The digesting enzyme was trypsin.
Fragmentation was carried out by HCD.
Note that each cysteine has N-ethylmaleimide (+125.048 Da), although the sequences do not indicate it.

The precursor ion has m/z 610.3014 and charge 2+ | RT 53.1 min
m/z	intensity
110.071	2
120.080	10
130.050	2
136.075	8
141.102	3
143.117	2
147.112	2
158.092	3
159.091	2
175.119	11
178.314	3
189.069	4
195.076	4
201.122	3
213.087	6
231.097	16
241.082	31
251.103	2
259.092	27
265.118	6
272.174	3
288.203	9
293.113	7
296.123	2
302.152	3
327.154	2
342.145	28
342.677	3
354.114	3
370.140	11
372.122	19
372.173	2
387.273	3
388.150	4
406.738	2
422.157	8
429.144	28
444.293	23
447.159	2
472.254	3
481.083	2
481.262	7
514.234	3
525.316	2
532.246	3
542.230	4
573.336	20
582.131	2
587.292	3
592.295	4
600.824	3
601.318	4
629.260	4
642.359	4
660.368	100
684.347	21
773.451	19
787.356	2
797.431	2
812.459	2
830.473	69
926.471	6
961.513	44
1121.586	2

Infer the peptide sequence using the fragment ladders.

For the precursor at m/z 610.3014 in charge state 2+, the neutral mass is 1218.588 Da.

Reading from the C-terminal end, the y series starts at water plus a proton (19.018):
y1 175.119: +156.101 = R
y2 288.203: +113.084 = L/I
y3 387.273: +99.070 = V
y4 444.293: +57.020 = G
y5 573.336: +129.043 = E
y6 660.368: +87.032 = S
y7 773.451: +113.083 = L/I
y8 830.473: +57.022 = G
y9 961.513: +131.040 = M
Taking the last y ion from MH+ leaves 258.08 = maybe E + E

b ladder, starting at 1.007 for a proton, read from the N-terminus:
b2 259.092: +258.085 = maybe E + E
b4 447.159: +188.067 = a gap that fits G + M, or S + T (order open)

What the steps support is <gap 258.085>MGLSEGVLR; they leave the rest open. L = Leu or Ile.

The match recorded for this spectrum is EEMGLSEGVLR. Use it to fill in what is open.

EE accounts for the 258.085 gap (calc. 258.085).
Its calculated mass is 1218.591 Da, and the precursor gives 1218.588.

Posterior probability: 99%
Peak annotations: 158.092 y1-NH3, 175.119 y1, 189.069 internal MG, 201.122 internal LS, 231.097 a2, 241.082 b2-H2O, 259.092 b2, 288.203 y2, 302.152 internal MGL, 372.122 b3-H2O, 387.273 y3, 406.738 y8-H2O++, 429.144 b4-H2O, 444.293 y4, 447.159 b4, 472.254 y9-H2O++, 481.262 y9++, 542.230 b5-H2O, 573.336 y5, 629.260 b6-H2O, 642.359 y6-H2O, 660.368 y6, 773.451 y7, 812.459 y8-H2O, 830.473 y8, 961.513 y9